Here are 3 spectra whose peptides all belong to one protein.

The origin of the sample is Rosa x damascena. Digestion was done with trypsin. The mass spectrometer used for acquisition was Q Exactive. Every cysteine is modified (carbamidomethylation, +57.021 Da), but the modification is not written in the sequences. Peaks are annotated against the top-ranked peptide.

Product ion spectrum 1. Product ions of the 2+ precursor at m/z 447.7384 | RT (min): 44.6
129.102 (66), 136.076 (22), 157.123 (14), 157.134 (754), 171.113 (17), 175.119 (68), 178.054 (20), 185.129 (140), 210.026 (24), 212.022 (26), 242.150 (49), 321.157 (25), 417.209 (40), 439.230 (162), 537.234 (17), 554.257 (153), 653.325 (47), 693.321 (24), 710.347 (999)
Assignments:
136.076,imm. Y
157.134,a2+
171.113,internal-IG
175.119,y1+
185.129,b2+
242.150,b3+
321.157,y2-NH3+
439.230,y3+
537.234,y4-NH3+
554.257,y4+
653.325,y5+
693.321,y6-NH3+
710.347,y6+
Interpretation: AIGVDTYR, probability 0.99

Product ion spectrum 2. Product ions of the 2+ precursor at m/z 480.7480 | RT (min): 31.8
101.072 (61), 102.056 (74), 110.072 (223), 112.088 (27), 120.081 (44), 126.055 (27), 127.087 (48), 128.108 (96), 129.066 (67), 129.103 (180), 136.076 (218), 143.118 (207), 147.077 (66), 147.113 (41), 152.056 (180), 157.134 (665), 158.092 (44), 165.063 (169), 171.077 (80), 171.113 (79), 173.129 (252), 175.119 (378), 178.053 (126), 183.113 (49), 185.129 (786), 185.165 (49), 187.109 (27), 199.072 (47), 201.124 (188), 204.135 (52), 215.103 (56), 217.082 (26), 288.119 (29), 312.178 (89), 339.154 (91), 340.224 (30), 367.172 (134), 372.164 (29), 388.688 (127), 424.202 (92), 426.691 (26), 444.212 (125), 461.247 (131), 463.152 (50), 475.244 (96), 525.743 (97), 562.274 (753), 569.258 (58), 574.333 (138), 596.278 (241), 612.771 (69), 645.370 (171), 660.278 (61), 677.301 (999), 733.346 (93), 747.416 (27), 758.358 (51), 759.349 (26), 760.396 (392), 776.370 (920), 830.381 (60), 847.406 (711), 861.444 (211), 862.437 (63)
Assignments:
110.072,imm. H
112.088,imm. R-NH3
136.076,imm. Y
143.118,internal-AV-CO
157.134,a2+
158.092,y1-NH3+
171.113,internal-AV
175.119,y1+
185.129,b2+
187.109,internal-VD-CO
215.103,internal-VD
312.178,y2+
339.154,y5++
388.688,y6++
424.202,y7++
475.244,y3+
562.274,y4+
660.278,y5-NH3+
677.301,y5+
758.358,y6-H2O+
759.349,y6-NH3+
776.370,y6+
830.381,y7-NH3+
847.406,y7+
Interpretation: IAVDSYHR, probability 0.99

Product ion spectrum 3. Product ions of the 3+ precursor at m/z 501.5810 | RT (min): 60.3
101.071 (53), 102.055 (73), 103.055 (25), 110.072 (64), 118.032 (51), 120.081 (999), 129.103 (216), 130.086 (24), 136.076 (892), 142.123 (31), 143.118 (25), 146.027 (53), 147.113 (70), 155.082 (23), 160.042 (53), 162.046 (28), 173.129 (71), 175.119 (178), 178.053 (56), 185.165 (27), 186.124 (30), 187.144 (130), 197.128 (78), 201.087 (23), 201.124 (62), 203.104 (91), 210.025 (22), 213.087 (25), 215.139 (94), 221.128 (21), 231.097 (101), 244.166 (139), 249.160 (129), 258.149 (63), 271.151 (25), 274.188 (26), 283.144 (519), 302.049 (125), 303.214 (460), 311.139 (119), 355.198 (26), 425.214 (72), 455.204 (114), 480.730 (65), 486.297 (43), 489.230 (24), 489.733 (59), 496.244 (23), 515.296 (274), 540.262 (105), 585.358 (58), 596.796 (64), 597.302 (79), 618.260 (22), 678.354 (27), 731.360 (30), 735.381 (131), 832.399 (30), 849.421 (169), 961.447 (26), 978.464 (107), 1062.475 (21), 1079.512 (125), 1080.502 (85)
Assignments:
102.055,imm. E
120.081,imm. F
136.076,imm. Y
175.119,y1+
187.144,internal-IT-CO
197.128,internal-IT-H2O
203.104,internal-TE-CO
213.087,internal-PD
215.139,internal-IT
231.097,internal-TE
258.149,y4++
283.144,a2+
303.214,y2+
311.139,b2+
425.214,y7++
480.730,y8-H2O++
489.733,y8++
515.296,y4+
540.262,y9++
596.796,y10++
597.302,y10++ isotope
678.354,y5+
735.381,y6+
832.399,y7-NH3+
849.421,y7+
961.447,y8-NH3+
978.464,y8+
1062.475,y9-NH3+
1079.512,y9+
Interpretation: FYITENGYPDKR, probability 0.99

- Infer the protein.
  Putative beta-glucosidase (RchiOBHm_Chr2g0174751, A0A2P6S6A5, Rosa chinensis).

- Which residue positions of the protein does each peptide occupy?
  IAVDSYHR (156-163), AIGVDTYR (172-179), FYITENGYPDKR (469-480).

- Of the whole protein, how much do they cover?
  They cover 28 of 567 residues (5%).